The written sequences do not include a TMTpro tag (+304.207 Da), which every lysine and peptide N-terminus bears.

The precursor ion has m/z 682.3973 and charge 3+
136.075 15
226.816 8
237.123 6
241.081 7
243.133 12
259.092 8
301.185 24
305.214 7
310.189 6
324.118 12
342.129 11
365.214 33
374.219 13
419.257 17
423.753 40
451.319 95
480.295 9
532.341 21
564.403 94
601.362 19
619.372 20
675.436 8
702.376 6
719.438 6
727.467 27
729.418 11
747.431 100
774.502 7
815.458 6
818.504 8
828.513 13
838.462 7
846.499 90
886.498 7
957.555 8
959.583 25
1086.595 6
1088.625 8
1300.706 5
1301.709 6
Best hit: NLSQVIEETYLK (secure, 99%)
Formula: C80[13C]14H155N17[15N]4O28
Calculated mass: 2044.1702 Da
Precursor mass error: -0.0 ppm
Share of listed intensity explained: 76%
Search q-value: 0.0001
Protein match: Type I restriction enzyme endonuclease subunit (hsdR, Q6MH63)
Residues: 931-942
Taxon: Bdellovibrio bacteriovorus
Observed mass: 2044.170 Da
Residues whose order the peaks leave open: none
Annotated peaks: 451.319 [y1 +K]; 564.403 [y2 +L]; 727.467 [y3 +Y]; 828.513 [y4 +T]; 957.555 [y5 +E]; 1086.595 [y6 +E]; 419.257 [b1 +N]; 532.341 [b2 +L]; 619.372 [b3 +S]; 747.431 [b4 +Q]; 846.499 [b5 +V]; 959.583 [b6 +I]; 1088.625 [b7 +E]; 601.362 [b3-18]; 729.418 [b4-18]; 1300.706 [b9-18]; 719.438 [a4]; 818.504 [a5]; 241.081 [int(EE-18)]; 243.133 [int(IE)]; 259.092 [int(EE)]; 136.075 [Y immonium]; 305.214 [intact tag]; 1301.709 [b9-18 isotope]
Looks chimeric with: IVTGVTASQALLDEAVR, 3+, precursor 683.06. Ions: 675.436 [b4]; 702.376 [y6]; 774.502 [b5]; 815.458 [y7]; 886.498 [y8]

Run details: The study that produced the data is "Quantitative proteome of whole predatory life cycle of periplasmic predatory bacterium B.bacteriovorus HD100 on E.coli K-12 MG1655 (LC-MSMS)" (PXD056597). The origin of the sample is Bdellovibrio bacteriovorus HD100. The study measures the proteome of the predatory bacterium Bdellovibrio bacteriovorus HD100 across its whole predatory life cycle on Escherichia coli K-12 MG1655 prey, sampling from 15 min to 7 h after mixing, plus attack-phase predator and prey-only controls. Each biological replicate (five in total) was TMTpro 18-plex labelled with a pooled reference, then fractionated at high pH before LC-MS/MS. The digesting enzyme was trypsin. Spectra were acquired on Orbitrap Fusion Lumos.